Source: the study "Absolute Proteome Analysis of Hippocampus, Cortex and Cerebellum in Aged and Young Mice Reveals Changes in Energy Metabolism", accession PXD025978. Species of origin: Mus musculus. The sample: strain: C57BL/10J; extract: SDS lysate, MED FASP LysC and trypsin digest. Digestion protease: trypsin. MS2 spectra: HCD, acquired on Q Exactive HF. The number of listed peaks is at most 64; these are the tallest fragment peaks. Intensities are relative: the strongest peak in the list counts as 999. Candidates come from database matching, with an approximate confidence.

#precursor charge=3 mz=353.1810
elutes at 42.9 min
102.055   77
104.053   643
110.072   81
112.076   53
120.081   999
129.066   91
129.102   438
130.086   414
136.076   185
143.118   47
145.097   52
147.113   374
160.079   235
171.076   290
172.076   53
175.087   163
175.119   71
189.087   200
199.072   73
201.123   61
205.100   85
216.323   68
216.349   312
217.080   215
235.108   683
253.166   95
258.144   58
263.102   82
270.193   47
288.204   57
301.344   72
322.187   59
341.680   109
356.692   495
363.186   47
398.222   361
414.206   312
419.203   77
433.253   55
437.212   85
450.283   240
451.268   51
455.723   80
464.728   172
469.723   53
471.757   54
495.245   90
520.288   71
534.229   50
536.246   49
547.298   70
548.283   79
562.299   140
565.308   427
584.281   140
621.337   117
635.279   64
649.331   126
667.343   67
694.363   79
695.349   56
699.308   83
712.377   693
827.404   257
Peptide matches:
1. DFLRYSEK	0.99
Mods: none; Theoretical neutral mass: 1056.5240 Da; Explained intensity: 36%; Bond coverage: 5 of 7; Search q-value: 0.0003; Source protein: Kalirin (Kalrn, A2CG49); Measured neutral mass: 1056.521 Da; Stretches of unproven order: R4-Y5, S6-E7
Assigned peaks:
102.055   77 Imm-E
104.053   643 none
110.072   81 none
112.076   53 none
120.081   999 Imm-F
129.066   91 none
129.102   438 y1-H2O
130.086   414 y1-NH3
136.076   185 Imm-Y
143.118   47 none
145.097   52 none
147.113   374 y1
160.079   235 none
171.076   290 none
172.076   53 none
175.087   163 none
175.119   71 none
189.087   200 none
199.072   73 none
201.123   61 none
205.100   85 none
216.323   68 none
216.349   312 none
217.080   215 none
235.108   683 a2
253.166   95 none
258.144   58 y2-H2O
263.102   82 b2
270.193   47 none
288.204   57 none
301.344   72 none
322.187   59 none
341.680   109 y5^2
356.692   495 none
363.186   47 y3
398.222   361 y6^2
414.206   312 none
419.203   77 none
433.253   55 internal-LRY
437.212   85 none
450.283   240 none
451.268   51 none
455.723   80 none
464.728   172 none
469.723   53 none
471.757   54 y7^2
495.245   90 none
520.288   71 internal-LRYS
534.229   50 none
536.246   49 internal-RYSE
547.298   70 none
548.283   79 none
562.299   140 none
565.308   427 none
584.281   140 none
621.337   117 none
635.279   64 none
649.331   126 none
667.343   67 none
694.363   79 none
695.349   56 b5
699.308   83 none
712.377   693 none
827.404   257 none
Apparently also in the isolation window: MTDFDRFK [z=3] - y3 450.28, y4 565.31, y5 712.38, y6 827.40